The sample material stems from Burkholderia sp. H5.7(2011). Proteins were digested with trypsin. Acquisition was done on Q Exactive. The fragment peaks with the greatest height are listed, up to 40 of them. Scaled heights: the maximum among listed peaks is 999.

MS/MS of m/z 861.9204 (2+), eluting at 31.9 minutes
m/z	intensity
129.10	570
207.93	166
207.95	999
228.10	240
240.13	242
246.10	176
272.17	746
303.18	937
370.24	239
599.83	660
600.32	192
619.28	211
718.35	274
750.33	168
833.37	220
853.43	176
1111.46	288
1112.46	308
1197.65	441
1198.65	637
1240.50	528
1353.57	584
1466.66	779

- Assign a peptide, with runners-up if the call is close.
  KQLLEYDDVSNDQR
Estimated probability: 0.99

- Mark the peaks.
  240.13 is b_2-NH3 | 303.18 is y_2 | 370.24 is b_3 | 619.28 is y_5 | 718.35 is y_6 | 833.37 is y_7 | 1111.46 is y_9 | 1112.46 is y_9 13C | 1240.50 is y_10 | 1353.57 is y_11 | 1466.66 is y_12

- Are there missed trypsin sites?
  1, namely after K1.

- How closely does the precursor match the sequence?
  Theory gives m/z 861.9183; the error is then +2.4 ppm.

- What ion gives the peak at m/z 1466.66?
  m/z 1466.66 is labelled y_12, which refers to the last 12 residues (LLEYDDVSNDQR), charge 1+.

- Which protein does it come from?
  Protein translocase subunit SecA (secA, A0A8I1B1M5, Burkholderia cepacia), residues 653 to 666 (other genes whose proteins hold it: 1).